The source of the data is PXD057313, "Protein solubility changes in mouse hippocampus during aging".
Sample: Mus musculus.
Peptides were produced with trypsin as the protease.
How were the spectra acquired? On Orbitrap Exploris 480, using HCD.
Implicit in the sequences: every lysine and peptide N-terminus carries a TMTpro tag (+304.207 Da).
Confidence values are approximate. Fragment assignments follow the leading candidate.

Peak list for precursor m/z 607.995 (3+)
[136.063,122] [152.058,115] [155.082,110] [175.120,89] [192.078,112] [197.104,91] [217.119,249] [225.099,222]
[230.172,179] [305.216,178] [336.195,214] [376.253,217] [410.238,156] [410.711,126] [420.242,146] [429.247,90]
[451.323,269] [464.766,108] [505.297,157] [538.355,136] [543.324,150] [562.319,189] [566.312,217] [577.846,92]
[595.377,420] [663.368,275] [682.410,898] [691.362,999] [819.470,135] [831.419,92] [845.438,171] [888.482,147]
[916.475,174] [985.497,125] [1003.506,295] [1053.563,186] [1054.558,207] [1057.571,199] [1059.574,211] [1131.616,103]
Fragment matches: 451.323 -> y1 +K, 538.355 -> y2 +S, 595.377 -> y3 +G, 682.410 -> y4 +S, 819.470 -> y5 +H, 410.238 -> y5²⁺, 1131.616 -> y9, 566.312 -> y9²⁺, 376.253 -> b1 +A, 505.297 -> b2 +E, 562.319 -> b3 +G, 691.362 -> b4 +E, 845.438 -> b6 +PG, 916.475 -> b7 +A, 1003.506 -> b8 +S, 985.497 -> b8-H2O, 663.368 -> a4, 888.482 -> a7, 155.082 -> internal PG, 197.104 -> internal SH-CO, 225.099 -> internal SH, 305.216 -> whole tag
Candidate sequences:
- AEGEPGASHSGSK, 0.99
Elemental formula: C64[13C]14H126N18[15N]4O27; Theoretical neutral mass: 1820.9514 Da; Bond coverage: 11 of 12; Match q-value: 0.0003; Measured neutral mass: 1820.963 Da; Residues whose order the peaks leave open: P5-G6